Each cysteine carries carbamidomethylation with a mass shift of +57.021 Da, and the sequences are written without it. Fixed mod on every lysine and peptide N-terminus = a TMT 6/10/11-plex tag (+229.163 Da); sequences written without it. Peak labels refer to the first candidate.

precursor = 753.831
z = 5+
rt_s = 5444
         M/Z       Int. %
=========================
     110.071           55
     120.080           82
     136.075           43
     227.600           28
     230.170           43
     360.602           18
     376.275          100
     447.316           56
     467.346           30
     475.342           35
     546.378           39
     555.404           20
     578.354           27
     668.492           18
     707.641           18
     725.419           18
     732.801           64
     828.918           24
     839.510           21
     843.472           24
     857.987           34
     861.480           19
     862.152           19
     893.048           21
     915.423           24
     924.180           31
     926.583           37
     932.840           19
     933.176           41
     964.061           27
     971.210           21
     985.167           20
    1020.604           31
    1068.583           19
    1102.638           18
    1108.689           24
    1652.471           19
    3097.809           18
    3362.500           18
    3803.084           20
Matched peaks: H immonium = 110.071, F immonium = 120.080, Y immonium = 136.075, intact tag = 230.170, y1 = 376.275, y2 = 447.316, y3 = 578.354, y4 = 725.419, b20 3+ = 843.472, b13 2+ = 857.987, b15 2+ = 964.061, b16 2+ = 1020.604
Putative IDs:
- AVLPAVCFNRPFLIVIYHTSAQSILFMAK (prob. 90%)
Formula: C172[13C]8H284N40[15N]2O41S2
Calculated monoisotopic mass: 3764.1080 Da
Share of listed intensity explained: 43%
Bonds covered: 8 of 28
Protein: Serine (or cysteine) peptidase inhibitor, clade A, member 3K (Serpina3k, A0A0R4J0I1)
Organism: Mus musculus
Measured neutral mass: 3764.119 Da

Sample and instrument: Sample species: Mus musculus. Experimental condition: strain: C57BL/6N; sex: male and female mixed in TMT set. Protease used: trypsin. Measured on Orbitrap Exploris 240 (HCD).